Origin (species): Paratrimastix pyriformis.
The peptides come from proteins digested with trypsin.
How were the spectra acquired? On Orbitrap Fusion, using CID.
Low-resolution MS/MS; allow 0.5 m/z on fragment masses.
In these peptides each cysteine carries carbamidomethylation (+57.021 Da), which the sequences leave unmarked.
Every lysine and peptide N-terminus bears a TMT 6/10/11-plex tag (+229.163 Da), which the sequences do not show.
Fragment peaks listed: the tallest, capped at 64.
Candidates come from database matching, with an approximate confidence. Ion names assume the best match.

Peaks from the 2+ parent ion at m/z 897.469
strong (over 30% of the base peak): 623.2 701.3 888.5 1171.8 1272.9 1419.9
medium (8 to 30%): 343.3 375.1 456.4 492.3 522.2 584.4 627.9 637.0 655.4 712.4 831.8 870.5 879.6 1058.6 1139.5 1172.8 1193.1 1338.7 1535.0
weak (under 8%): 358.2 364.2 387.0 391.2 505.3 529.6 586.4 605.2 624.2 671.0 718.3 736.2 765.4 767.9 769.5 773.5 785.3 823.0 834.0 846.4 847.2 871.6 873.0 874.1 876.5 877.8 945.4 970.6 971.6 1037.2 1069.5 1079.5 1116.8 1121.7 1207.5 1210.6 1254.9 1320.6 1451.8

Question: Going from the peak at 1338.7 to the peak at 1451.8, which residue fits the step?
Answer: A difference of 113.1 is observed; it matches leucine or isoleucine (L/I), residue mass 113.1.

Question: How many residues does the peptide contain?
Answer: 14 residues long.

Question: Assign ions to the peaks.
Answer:
375.1 → y3
522.2 → y4
623.2 → y5
736.2 → y6
1139.5 → y10
1210.6 → y11
1338.7 → y12
1451.8 → y13
343.3 → b1
456.4 → b2
584.4 → b3
655.4 → b4
712.4 → b5
769.5 → b6
1058.6 → b8
1171.8 → b9
1272.9 → b10
1419.9 → b11
1535.0 → b12
358.2 → y3-NH3
505.3 → y4-NH3
718.3 → y6-H2O
1320.6 → y12-H2O
870.5 → a7
888.5 → precursor-H2O²⁺
624.2 → y5 isotope
1172.8 → b9 isotope

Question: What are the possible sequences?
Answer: IIQAGGECITFDQL
Confidence: 99%

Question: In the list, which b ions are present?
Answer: b1, b2, b3, b4, b5, b6, b8, b9, b10, b11 and b12.